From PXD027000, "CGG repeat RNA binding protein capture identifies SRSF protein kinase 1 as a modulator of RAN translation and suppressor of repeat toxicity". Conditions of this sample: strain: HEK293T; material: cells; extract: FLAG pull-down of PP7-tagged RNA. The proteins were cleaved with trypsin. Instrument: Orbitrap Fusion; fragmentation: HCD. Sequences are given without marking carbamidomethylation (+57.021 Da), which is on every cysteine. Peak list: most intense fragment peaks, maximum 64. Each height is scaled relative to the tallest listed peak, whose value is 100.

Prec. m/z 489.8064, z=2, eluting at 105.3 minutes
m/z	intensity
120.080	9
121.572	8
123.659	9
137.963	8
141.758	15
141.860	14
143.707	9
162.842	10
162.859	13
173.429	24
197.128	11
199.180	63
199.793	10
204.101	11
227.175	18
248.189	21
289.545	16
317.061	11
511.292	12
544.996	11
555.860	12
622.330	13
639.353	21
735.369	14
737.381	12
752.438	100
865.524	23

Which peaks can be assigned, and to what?
511.292 -> y4+ | 639.353 -> y5+ +Q | 752.438 -> y6+ +L | 865.524 -> y7+ +L | 227.175 -> b2+ +LL | 622.330 -> y5-NH3+ | 199.180 -> a2+

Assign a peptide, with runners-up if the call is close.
{"LLLQNELK[+8.0142]": "confident"}

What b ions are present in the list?
b2.

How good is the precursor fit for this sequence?
The expected m/z is 489.8073, making the error -1.9 ppm.

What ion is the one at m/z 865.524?
m/z 865.524 is identified as y7+, representing the last 7 residues (LLQNELK), charge 1+.

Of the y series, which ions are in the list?
y4, y5, y6 and y7.